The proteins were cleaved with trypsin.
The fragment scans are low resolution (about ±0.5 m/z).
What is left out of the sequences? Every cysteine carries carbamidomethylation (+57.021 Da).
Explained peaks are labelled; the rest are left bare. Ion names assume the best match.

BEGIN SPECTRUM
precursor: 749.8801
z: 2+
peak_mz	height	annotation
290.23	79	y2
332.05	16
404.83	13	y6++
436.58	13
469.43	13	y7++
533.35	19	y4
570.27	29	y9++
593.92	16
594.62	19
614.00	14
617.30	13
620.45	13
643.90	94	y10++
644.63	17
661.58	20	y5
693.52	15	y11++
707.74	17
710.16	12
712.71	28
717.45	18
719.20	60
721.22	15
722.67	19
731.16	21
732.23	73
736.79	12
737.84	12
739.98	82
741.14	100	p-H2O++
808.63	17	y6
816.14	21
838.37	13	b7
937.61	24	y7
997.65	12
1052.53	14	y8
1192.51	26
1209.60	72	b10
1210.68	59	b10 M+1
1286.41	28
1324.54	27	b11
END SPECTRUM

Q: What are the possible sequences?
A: LVFSDEFKKDDR, probability 99%

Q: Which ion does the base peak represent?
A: m/z 741.14 = p-H2O++; the whole peptide after loss of water.